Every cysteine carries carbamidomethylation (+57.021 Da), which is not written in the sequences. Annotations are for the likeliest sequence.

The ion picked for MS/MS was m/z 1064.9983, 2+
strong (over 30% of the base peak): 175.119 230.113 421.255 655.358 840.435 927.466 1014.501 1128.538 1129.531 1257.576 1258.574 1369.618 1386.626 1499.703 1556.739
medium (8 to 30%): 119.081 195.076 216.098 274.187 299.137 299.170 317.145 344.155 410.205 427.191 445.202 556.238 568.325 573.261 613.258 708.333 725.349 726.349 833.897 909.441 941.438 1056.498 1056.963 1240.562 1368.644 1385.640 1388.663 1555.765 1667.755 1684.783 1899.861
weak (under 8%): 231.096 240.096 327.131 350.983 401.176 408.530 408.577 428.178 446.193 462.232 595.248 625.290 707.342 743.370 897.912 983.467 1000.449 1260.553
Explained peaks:
175.12 y1 +R
274.19 y2 +V
421.26 y3 +F
568.33 y4 +F
655.36 y5 +S
840.44 y7 +GQ
927.47 y8 +S
1014.50 y9 +S
1129.53 y10 +N[Deamidated]
1258.57 y11 +E
1386.63 y12 +Q
1499.70 y13 +L
1556.74 y14 +G
1684.78 y15 +Q
1899.86 y17 +SQ
230.11 b2 +TQ
317.15 b3 +S
445.20 b4 +Q
573.26 b5 +Q
743.37 b7 +GL
909.44 y8-H2O
1240.56 y11-H2O
1369.62 y12-NH3
1667.76 y15-NH3
833.90 y15-H2O²⁺
897.91 y16-H2O²⁺
941.44 y17-H2O²⁺
299.14 b3-H2O
427.19 b4-H2O
428.18 b4-NH3
556.24 b5-NH3
613.26 b6-NH3
725.35 b7-H2O
726.35 b7-NH3
1056.50 parent-NH3²⁺
216.10 internal-QS
299.17 internal-QGL
344.16 internal-QSQ
401.18 internal-SQQG
Likeliest peptide: TQSQQGLQEN[Deamidated]SSGQSFFVR (confidence 80%); TQSQQGLQ[Deamidated]ENSSGQSFFVR (confidence 20%)
Protein: B-cell receptor CD22 (CD22, P20273)

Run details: Species sampled: Homo sapiens. Cleaved with trypsin. The fragmentation method was HCD.